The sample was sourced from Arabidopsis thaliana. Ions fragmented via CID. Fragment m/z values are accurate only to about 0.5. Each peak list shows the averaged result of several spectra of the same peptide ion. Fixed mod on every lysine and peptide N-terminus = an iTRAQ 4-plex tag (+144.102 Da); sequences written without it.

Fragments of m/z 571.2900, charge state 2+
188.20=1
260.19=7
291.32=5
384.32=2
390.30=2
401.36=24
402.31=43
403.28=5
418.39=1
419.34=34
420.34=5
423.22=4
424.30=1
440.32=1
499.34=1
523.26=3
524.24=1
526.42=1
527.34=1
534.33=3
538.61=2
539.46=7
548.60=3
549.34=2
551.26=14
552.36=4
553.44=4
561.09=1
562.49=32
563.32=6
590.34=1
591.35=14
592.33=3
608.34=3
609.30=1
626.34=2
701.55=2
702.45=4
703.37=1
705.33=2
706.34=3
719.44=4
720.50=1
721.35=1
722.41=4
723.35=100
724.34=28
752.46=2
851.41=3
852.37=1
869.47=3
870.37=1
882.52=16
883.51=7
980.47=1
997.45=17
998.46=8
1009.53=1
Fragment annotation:
260.19 → b1
291.32 → y1
401.36 → y2-H2O
402.31 → y2-NH3
403.28 → y2-NH3 iso1
419.34 → y2
420.34 → y2 iso1
423.22 → b2
424.30 → b2 iso1
523.26 → a3
551.26 → b3
552.36 → b3 iso1
562.49 → precursor-H2O^2
591.35 → y4
592.33 → y4 iso1
608.34 → b4
609.30 → b4 iso1
702.45 → y5-NH3
703.37 → y5-NH3 iso1
706.34 → b5-NH3
719.44 → y5
720.50 → y5 iso1
723.35 → b5
724.34 → b5 iso1
851.41 → b6
852.37 → b6 iso1
882.52 → y6
883.51 → y6 iso1
Sequence: DYQGDQK
Estimated confidence: secure
Modifications: only the fixed ones
Molecular formula: C43[13C]6H76N12[15N]2O17
Share of listed intensity explained: 82%
Cleavages seen: 6 of 6
Protein's organism: Arabidopsis thaliana
Stretches of unproven order: none